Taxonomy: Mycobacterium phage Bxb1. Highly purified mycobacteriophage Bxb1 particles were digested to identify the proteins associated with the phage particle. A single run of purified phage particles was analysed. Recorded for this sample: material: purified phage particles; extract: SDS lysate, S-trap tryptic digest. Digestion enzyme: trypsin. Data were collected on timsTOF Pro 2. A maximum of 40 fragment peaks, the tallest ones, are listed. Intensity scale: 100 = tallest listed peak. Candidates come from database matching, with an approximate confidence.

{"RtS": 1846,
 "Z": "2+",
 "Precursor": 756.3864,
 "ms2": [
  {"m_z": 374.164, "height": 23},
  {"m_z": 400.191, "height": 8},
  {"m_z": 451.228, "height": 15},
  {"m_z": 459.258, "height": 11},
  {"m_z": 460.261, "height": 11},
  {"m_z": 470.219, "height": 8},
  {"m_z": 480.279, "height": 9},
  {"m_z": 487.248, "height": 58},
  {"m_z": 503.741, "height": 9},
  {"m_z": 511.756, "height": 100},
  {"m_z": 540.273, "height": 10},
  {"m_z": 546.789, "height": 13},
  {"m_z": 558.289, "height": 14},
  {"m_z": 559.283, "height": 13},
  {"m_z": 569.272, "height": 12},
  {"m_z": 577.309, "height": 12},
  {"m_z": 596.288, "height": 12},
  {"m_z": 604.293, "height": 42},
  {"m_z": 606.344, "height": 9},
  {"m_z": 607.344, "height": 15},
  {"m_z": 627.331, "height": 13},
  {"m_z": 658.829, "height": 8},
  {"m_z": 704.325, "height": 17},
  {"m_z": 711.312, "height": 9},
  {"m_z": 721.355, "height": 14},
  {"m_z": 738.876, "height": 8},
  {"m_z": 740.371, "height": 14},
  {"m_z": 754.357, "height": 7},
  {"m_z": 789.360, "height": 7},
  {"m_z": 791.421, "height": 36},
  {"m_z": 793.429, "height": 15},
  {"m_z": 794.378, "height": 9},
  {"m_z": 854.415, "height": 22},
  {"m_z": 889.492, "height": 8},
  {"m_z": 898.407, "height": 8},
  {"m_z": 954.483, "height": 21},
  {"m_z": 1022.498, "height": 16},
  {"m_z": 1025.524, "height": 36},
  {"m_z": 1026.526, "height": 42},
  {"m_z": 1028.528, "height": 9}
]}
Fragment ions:
m/z 606.34: y6
m/z 791.42: y8 +NA
m/z 954.48: y9 +Y
m/z 1025.52: y10 +A
m/z 374.16: b4
m/z 487.25: b5 +I
m/z 558.29: b6 +A
m/z 721.36: b7 +Y
m/z 470.22: b5-NH3
m/z 540.27: b6-H2O
m/z 704.33: b7-NH3
m/z 459.26: a5
m/z 1026.53: y10 13C
Leading candidate: TSANIAYNASTATVK
Probability correct: 0.90
Modified residues: none
Formula: C64H106N18O24
Theoretical neutral mass: 1510.7627 Da
Precursor error: -3.0 ppm
Cleavages seen: 5 of 14
Protein match: Major capsid protein (14, Q9B0A7)
Taxon: Mycobacterium phage